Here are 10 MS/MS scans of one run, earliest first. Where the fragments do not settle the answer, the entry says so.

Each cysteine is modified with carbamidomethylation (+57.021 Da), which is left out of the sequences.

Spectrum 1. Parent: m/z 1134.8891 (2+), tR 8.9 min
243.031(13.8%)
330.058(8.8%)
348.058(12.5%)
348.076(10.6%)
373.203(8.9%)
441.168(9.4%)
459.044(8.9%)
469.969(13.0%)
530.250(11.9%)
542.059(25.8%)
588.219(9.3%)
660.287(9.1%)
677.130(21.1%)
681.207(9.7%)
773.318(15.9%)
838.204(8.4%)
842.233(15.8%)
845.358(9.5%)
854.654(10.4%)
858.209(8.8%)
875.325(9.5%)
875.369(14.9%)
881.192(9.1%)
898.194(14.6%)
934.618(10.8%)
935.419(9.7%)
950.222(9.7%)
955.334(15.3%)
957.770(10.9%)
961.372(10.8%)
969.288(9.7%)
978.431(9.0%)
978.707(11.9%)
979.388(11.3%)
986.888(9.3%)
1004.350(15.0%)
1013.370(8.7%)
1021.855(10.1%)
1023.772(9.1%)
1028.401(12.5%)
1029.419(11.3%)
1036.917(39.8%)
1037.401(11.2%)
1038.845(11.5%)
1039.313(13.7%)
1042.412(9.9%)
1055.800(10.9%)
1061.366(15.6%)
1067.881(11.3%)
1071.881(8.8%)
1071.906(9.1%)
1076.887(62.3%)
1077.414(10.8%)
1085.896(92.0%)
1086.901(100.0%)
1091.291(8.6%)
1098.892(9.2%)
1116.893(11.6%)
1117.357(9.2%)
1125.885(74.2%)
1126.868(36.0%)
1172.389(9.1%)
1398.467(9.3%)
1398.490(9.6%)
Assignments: 373.203: y3, 441.168: b4-H2O, 588.219: b5, 875.369: y8, 1004.350: y18-H2O^2+, 1013.370: y18^2+, 1061.366: y19-H2O^2+, 1085.896: precursor-H3PO4^2+, 1125.885: precursor-H2O^2+, 1398.467: y13-H3PO4
Top candidate: ENQSEGKGS[+79.9663]DS[+79.9663]DSEGDNPEK
Posterior probability: 55%
Other candidates: ENQSEGKGS[+79.9663]DSDS[+79.9663]EGDNPEK (15%); ENQSEGKGSDS[+79.9663]DS[+79.9663]EGDNPEK (10%); ENQS[+79.9663]EGKGS[+79.9663]DSDSEGDNPEK (10%)
The doubt is over which residue is modified.

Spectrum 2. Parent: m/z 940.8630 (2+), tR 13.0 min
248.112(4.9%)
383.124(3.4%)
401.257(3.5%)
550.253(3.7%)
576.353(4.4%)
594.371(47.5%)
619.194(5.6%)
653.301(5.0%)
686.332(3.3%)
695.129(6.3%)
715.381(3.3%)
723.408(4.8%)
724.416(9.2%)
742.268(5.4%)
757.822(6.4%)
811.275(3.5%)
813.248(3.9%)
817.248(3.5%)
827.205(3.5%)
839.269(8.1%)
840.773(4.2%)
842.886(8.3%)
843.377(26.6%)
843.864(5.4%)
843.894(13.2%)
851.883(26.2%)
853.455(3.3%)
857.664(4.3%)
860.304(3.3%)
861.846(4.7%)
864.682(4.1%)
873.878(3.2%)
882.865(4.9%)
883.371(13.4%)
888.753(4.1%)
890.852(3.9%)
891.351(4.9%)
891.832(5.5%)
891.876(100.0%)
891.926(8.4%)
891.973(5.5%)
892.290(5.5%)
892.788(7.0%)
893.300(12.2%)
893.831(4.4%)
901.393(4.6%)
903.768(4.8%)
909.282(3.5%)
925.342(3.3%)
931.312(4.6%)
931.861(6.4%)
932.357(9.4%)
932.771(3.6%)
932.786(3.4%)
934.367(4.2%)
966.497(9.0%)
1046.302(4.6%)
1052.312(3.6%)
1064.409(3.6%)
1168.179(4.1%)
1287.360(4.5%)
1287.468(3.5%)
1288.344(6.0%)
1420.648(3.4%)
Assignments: 248.112: b2-H2O, 594.371: y5, 619.194: b5, 723.408: y6, 817.248: b7-H3PO4, 891.876: precursor-H3PO4^2+, 931.312: b8-H3PO4, 931.861: precursor-H2O^2+, 932.357: precursor-NH3^2+, 966.497: y8, 1287.360: b10
Top candidate: HQAS[+79.9663]DS[+79.9663]ENEEPPKPR
Posterior probability: 90%
Other candidates: nothing close

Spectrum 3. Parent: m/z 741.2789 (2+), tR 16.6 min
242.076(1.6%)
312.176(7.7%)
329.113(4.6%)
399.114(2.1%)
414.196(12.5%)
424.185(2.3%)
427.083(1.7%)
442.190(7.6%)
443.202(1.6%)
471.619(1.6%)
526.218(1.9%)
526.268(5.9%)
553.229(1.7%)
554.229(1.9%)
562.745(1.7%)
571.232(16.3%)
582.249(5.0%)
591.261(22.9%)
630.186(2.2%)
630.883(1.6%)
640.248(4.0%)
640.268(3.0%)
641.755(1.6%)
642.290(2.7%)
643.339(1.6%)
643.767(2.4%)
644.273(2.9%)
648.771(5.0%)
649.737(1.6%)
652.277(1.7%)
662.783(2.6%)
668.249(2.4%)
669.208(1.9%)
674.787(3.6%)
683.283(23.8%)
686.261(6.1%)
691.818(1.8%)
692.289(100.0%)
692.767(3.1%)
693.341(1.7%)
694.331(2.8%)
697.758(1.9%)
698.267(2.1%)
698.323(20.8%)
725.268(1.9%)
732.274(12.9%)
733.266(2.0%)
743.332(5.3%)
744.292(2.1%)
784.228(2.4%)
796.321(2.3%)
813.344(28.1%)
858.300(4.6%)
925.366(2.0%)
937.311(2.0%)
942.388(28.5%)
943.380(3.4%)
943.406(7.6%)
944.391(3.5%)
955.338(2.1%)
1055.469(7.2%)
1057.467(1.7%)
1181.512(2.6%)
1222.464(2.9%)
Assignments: 242.076: b3-H2O, 312.176: y2, 427.083: b4, 442.190: b5-H3PO4, 526.268: y4, 562.745: y10-H3PO4^2+, 571.232: b6-H3PO4, 591.261: y11-H3PO4^2+, 640.248: y11^2+, 648.771: y12-H3PO4^2+, 669.208: b6, 686.261: b7-H3PO4, 692.289: precursor-H3PO4^2+, 697.758: y12^2+, 698.323: y6, 732.274: precursor-H2O^2+, 784.228: b7, 796.321: y7-NH3, 813.344: y7, 858.300: b9-H3PO4, 925.366: y8-NH3, 942.388: y8, 1055.469: y9, 1181.512: y11-H3PO4, 1222.464: y10
Top candidate: SDGS[+79.9663]LEDGDDVHR
Posterior probability: 99%
Other candidates: nothing close

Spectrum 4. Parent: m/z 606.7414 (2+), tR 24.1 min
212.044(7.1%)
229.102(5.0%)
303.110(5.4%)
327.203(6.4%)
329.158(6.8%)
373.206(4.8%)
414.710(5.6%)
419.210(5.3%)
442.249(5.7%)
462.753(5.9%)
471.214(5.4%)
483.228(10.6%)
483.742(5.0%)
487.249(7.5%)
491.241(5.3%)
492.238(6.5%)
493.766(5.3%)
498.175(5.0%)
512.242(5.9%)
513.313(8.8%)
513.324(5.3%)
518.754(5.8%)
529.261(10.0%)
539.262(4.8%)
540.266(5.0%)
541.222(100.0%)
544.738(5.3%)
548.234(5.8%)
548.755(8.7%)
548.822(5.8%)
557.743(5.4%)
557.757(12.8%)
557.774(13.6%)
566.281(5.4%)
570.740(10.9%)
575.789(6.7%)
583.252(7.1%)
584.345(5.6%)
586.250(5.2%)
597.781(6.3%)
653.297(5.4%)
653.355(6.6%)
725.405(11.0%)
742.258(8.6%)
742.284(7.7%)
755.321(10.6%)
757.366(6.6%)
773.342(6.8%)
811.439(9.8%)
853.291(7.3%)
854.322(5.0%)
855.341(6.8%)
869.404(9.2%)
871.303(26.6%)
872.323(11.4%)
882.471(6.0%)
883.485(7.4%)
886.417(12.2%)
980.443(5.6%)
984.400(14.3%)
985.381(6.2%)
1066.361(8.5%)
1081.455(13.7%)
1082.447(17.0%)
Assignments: 229.102: b2, 373.206: y3, 492.238: y9-H3PO4^2+, 529.261: y5-H3PO4, 541.222: y9^2+, 557.757: precursor-H3PO4^2+, 586.250: b5, 742.258: y6, 853.291: y7-H2O, 871.303: y7, 886.417: y8-H3PO4, 984.400: y8, 1066.361: b9, 1081.455: y9
Top candidate: MPIEDSS[+79.9663]PEK
Posterior probability: 75%
Other candidates: MPIEDS[+79.9663]SPEK (20%)
The doubt is over which residue is modified.

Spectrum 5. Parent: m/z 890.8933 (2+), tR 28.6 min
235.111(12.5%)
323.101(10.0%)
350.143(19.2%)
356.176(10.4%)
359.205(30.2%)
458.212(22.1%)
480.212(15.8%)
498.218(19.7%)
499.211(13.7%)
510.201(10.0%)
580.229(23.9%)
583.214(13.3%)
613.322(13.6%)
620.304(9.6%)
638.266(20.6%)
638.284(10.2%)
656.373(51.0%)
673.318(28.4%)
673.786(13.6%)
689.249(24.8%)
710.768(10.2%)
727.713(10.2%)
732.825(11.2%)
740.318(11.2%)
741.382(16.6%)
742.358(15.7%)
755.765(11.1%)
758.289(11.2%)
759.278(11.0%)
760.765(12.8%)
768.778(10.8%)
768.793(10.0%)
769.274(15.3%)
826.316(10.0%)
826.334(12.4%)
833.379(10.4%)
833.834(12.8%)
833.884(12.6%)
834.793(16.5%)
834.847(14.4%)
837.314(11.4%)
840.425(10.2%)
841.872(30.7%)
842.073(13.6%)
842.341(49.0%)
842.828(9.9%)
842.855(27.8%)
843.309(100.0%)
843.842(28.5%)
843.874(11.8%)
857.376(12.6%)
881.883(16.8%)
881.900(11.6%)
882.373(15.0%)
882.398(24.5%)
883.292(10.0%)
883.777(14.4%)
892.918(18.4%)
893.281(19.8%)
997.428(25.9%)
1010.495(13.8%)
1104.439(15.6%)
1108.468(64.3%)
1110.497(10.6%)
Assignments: 498.218: b5-NH3, 510.201: y4, 673.318: b7, 740.318: y14-NH3^2+, 741.382: y7-H3PO4, 881.883: precursor-H2O^2+, 882.373: precursor-NH3^2+, 1010.495: y10-H3PO4, 1108.468: y10
Top candidate: QVGETSAPGDTLDGT[+79.9663]PR
Posterior probability: 55%
Other candidates: nothing close

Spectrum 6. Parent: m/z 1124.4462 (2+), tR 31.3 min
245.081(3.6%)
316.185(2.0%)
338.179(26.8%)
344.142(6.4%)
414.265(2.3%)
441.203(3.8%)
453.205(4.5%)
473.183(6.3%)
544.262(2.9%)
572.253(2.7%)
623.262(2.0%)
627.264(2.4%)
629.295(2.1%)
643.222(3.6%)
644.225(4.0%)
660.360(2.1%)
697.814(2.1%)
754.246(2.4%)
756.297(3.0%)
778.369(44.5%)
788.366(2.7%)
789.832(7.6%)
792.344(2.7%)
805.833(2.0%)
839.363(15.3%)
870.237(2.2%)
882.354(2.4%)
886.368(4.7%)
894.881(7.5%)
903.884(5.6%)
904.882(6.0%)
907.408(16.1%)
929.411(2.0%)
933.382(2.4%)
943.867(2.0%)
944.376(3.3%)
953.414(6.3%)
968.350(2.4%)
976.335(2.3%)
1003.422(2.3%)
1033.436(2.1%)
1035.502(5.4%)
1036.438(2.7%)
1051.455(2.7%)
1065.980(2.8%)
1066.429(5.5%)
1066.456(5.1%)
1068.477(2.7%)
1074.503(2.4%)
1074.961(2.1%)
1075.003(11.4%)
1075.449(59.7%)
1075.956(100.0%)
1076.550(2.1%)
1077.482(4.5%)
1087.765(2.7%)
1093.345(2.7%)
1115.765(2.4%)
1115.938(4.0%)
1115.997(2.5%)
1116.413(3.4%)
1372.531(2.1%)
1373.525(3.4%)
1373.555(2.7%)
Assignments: 338.179: y2, 344.142: b3, 453.205: y3, 473.183: b4, 572.253: b5, 756.297: b7-H3PO4, 778.369: y6, 789.832: y13-H3PO4^2+, 839.363: y14-H3PO4^2+, 903.884: y15-H3PO4^2+, 907.408: y7, 943.867: y15-H2O^2+, 944.376: y15-H2O^2+ isotope, 953.414: y16-H3PO4^2+, 1035.502: y8, 1075.449: precursor-H3PO4^2+, 1075.956: precursor-H3PO4^2+ isotope, 1372.531: b12-H3PO4, 1373.525: b12-H3PO4 isotope
Top candidate: DEVEVS[+79.9663]DDDEKEPEVDYR
Posterior probability: 99%
Other candidates: nothing close

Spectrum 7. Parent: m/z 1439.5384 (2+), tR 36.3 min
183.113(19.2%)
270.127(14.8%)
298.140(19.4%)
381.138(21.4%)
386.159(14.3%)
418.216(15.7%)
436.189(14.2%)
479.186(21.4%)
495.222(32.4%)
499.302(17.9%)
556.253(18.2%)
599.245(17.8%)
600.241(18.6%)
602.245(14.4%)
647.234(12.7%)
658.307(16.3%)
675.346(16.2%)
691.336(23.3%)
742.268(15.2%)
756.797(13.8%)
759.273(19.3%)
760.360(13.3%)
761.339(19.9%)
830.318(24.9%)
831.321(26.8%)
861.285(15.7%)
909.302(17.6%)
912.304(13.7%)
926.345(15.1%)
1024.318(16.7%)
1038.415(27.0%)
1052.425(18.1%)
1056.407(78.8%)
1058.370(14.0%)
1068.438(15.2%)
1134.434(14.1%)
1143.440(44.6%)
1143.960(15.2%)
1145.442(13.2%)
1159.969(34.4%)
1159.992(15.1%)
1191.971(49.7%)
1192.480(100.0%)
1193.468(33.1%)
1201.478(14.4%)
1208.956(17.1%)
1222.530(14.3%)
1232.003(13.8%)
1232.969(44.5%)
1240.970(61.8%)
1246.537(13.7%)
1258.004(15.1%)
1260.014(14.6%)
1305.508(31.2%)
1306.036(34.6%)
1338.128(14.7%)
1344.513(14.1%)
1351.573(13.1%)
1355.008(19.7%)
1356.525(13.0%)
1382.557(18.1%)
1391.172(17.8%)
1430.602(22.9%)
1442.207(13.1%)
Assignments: 298.140: internal PEA, 381.138: b4-NH3, 436.189: y3, 495.222: b5, 599.245: y4, 691.336: b7, 742.268: y5-NH3, 759.273: y5, 760.360: b8-H2O, 761.339: b8-NH3, 830.318: y6, 1038.415: y8-H2O, 1056.407: y8, 1143.440: y9, 1191.971: y21-H3PO4^2+, 1192.480: y21-H3PO4^2+ isotope, 1240.970: y21^2+, 1305.508: y22^2+
Top candidate: GNPEPPVSGEM[+15.9949]DDNS[+79.9663]LSPEACYECK
Posterior probability: 55%
Other candidates: GNPEPPVS[+79.9663]GEM[+15.9949]DDNSLSPEACYECK (25%); GNPEPPVSGEM[+15.9949]DDNSLS[+79.9663]PEACYECK (5%)
The doubt is over which residue is modified.

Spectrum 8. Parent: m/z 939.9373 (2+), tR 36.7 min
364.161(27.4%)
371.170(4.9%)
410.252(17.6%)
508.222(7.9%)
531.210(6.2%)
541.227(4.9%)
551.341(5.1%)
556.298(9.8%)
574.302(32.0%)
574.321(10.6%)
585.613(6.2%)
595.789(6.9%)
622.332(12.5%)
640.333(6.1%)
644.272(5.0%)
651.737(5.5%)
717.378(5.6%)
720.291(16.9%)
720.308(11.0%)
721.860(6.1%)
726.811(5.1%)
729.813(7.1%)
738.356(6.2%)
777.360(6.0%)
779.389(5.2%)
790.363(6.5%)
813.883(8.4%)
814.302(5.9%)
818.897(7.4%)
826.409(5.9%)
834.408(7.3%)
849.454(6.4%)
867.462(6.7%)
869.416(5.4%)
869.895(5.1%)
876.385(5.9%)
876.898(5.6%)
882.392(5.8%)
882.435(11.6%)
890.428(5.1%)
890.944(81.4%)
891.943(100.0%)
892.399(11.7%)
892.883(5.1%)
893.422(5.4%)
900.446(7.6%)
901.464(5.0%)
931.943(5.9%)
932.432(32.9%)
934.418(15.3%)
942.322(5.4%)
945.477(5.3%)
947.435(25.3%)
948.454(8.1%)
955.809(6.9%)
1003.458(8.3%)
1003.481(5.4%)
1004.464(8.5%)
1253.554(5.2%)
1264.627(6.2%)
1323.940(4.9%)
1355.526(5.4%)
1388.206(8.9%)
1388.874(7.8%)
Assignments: 364.161: y3, 410.252: b4-H3PO4, 508.222: b4, 574.302: y5, 622.332: b6-H3PO4, 644.272: b12-H2O^2+, 720.308: b6, 849.454: b9-H3PO4, 876.385: b8, 890.944: precursor-H3PO4^2+, 932.432: y8, 947.435: b9, 1003.481: y9
Top candidate: ARLS[+79.9663]PDGVAPTCPLCGK
Posterior probability: 90%
Other candidates: nothing close

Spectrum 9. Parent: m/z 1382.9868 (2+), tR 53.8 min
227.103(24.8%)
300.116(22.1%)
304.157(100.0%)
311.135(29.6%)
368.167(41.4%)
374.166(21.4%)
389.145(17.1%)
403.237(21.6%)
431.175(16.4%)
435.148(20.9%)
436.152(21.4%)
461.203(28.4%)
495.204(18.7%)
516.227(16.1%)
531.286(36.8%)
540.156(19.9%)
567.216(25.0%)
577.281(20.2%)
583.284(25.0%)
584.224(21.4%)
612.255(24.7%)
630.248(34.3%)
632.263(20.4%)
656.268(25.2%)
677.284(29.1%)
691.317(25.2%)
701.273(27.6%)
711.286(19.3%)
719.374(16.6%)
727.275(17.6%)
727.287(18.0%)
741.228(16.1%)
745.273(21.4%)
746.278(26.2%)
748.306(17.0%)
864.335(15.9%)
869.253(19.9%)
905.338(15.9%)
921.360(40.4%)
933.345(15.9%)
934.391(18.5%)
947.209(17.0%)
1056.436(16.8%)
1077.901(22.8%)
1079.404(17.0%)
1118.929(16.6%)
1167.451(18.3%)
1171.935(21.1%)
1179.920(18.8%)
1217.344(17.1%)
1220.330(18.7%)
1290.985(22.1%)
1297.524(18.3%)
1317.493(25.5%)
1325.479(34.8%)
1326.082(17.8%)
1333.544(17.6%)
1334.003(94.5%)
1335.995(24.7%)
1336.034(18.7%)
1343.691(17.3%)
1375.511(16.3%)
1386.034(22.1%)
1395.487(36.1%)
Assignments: 304.157: y2, 311.135: b2, 435.148: internal GFDD, 531.286: y4, 630.248: b5, 691.317: y5, 727.275: b6-H2O, 745.273: b6, 921.360: y7, 1056.436: b9-H3PO4, 1334.003: precursor-H3PO4^2+, 1395.487: y11
Top candidate: YFGFDDLS[+79.9663]ESEDDEDDDCQVER
Posterior probability: 60%
Other candidates: YFGFDDLSES[+79.9663]EDDEDDDCQVER (35%)
The doubt is over which residue is modified.

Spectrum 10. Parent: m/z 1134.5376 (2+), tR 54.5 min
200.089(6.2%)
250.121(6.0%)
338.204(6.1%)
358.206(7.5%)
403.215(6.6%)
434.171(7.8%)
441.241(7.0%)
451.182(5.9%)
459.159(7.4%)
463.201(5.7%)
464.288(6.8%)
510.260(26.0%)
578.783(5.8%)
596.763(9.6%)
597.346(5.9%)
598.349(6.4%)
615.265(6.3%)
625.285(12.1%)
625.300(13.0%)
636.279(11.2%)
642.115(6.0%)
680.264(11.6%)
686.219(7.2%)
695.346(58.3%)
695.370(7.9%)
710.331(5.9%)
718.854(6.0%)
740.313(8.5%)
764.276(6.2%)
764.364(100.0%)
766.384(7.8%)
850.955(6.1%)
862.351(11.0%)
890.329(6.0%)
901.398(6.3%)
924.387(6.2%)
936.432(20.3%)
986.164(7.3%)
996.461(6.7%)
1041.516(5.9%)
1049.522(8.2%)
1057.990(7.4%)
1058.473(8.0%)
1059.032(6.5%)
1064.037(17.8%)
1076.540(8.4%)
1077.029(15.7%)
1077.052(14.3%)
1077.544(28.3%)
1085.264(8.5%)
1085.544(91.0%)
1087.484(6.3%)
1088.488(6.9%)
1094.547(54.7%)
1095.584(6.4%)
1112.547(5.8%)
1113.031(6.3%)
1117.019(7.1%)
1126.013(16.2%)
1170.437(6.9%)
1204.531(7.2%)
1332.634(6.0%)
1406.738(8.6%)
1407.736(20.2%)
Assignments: 451.182: internal DTSF, 510.260: y4, 615.265: internal PVDDTS, 625.300: y5, 695.346: b6, 740.313: y6, 764.364: b7-H3PO4, 862.351: b7, 936.432: y8, 1049.522: y9, 1085.544: precursor-H3PO4^2+, 1126.013: precursor-NH3^2+, 1332.634: b11, 1406.738: y12
Top candidate: RPTPQDS[+79.9663]PIFLPVDDTSFR
Posterior probability: 90%
Other candidates: nothing close

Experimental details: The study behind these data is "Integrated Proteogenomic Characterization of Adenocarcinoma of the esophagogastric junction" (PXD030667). Species: Homo sapiens. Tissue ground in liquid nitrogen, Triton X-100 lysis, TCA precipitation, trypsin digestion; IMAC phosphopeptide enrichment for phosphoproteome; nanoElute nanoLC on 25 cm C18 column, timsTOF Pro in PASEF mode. The enzyme used for digestion was trypsin.